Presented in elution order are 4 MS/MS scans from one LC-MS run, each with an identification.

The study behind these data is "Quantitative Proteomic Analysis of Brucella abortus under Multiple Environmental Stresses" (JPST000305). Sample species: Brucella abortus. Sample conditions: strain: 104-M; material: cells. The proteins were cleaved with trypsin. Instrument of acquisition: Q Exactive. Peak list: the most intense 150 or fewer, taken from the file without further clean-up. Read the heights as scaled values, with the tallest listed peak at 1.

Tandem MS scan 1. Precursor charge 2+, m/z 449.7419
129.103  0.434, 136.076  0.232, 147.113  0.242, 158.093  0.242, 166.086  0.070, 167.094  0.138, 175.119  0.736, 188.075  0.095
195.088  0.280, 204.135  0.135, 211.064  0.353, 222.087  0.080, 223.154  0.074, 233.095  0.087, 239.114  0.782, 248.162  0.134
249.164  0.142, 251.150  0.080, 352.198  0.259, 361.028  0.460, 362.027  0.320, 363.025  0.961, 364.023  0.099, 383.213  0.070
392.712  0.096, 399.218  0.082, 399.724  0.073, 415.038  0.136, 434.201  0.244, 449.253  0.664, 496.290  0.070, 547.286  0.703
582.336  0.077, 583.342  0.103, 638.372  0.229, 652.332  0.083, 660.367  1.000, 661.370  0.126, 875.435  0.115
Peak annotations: y1 (175.119); y4 (434.201); y5 (547.286); y6 (660.367); y7 2+ (399.218); b2 (239.114); b3 (352.198); y1-NH3 (158.093); internal HL-CO (223.154); internal HL (251.150); y6 13C (661.370)
Peptide: THLLSGDR, 99%
Elemental formula: C37H63N13O13; Source protein: mannose-1-phosphate guanylyltransferase (BruAb1_0561, Q57EJ2); Organism: Brucella abortus

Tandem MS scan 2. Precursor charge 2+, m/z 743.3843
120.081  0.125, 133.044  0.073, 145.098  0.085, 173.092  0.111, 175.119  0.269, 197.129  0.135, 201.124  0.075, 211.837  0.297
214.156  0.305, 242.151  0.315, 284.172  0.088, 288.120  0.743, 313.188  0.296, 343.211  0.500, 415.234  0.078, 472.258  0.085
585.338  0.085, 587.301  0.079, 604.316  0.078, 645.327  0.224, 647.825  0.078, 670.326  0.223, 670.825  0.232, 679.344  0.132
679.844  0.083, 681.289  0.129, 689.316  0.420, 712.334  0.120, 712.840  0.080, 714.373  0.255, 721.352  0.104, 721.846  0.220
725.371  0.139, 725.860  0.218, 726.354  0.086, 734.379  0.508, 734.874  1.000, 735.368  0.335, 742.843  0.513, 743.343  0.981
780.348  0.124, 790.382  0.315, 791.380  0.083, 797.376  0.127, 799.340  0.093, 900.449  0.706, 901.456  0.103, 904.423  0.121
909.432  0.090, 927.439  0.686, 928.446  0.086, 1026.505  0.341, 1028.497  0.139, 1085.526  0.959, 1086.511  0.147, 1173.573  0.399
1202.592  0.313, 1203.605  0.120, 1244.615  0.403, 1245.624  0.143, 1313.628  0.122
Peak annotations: y2 (284.172); y7 (790.382); y8 (927.439); y9 (1026.505); y10 (1173.573); y10 2+ (587.301); y11 (1244.615); y12 2+ (679.344); b2 (242.151); b3 (313.188); b8 (904.423); b11 (1202.592); b12 2+ (670.326); y8-H2O (909.432); a2 (214.156); precursor-H2O 2+ (734.379); precursor-NH3 2+ (734.874); imm. F (120.081); b12 2+ 13C (670.825); y12 2+ 13C (679.844); y7 13C (791.380); y8 13C (928.446); b11 13C (1203.605); y11 13C (1245.624)
Peptide: QLAFVHADQIGHK, carrying a sodium ion in place of a proton (+21.982 Da) at an undetermined site, 90%
Source protein: ATP synthase gamma chain (atpG, Q57B87); Organism: Brucella abortus

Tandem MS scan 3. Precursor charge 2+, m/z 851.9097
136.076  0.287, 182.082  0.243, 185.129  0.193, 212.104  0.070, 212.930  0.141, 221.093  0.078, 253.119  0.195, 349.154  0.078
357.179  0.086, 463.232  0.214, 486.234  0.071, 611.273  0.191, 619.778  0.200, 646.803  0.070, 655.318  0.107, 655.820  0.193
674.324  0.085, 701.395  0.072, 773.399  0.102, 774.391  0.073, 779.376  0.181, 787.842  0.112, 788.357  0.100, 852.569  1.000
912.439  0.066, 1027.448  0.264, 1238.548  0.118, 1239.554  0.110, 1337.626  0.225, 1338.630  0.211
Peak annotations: y1 (182.082); y2 (253.119); b2 (221.093); b10 (1027.448); b12 (1238.548); b12 2+ (619.778); b13 (1337.626); internal IA (185.129); internal PN (212.104); internal PLHD (463.232); internal PLHDPN (674.324); imm. Y (136.076); b12 13C (1239.554); b13 13C (1338.630)
Peptide: YGTDGAPLHDPNVIAY, 90%
Elemental formula: C77H111N19O25; Source protein: Inosine-uridine preferring nucleoside hydrolase (iunH, Q57A75); Organism: Brucella abortus

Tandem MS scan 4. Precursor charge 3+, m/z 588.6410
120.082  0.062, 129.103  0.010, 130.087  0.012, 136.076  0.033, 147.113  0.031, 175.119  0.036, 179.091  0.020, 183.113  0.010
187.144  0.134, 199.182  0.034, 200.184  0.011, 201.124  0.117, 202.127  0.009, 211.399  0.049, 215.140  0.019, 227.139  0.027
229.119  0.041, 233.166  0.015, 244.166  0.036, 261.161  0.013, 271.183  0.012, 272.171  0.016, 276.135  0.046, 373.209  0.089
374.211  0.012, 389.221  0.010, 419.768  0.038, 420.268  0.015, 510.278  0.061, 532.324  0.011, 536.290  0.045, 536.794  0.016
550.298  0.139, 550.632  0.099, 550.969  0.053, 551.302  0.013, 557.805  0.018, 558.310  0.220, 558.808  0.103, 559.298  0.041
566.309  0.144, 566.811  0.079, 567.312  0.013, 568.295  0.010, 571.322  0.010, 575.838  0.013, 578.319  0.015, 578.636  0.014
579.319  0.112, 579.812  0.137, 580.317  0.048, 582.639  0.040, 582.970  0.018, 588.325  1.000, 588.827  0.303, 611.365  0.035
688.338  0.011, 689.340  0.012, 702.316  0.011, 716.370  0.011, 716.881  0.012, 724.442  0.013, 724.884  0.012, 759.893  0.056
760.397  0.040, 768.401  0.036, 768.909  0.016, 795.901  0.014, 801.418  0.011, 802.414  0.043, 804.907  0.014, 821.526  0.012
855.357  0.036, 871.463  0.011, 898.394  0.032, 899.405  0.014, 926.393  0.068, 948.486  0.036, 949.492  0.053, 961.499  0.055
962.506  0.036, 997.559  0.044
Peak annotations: y1 (175.119); y2 (272.171); y4 2+ (271.183); y7 2+ (419.768); y10 2+ (532.324); y11 2+ (575.838); y13 2+ (724.884); y14 2+ (768.401); y15 3+ (550.298); b2 (229.119); b8 (855.357); b9 (926.393); y5-NH3 (611.365); y6-NH3 (724.442); y13-NH3 2+ (716.370); y14-NH3 2+ (759.893); a2 (201.124); a9 (898.394); precursor-H2O 3+ (582.639); imm. F (120.082); a2 13C (202.127); y7 2+ 13C (420.268); y15 3+ 13C (550.632); y15 3+ 13C2 (550.969); y15 3+ 13C3 (551.302); precursor-H2O 3+ 13C (582.970); y14-NH3 2+ 13C (760.397); y14 2+ 13C (768.909); a9 13C (899.405)
Peptide: DLSFESPGAPLSLRPR + a sodium ion in place of a proton (+21.982 Da) (site open), 90%
Source protein: Protein-export protein SecB (secB, P0C125); Organism: Brucella abortus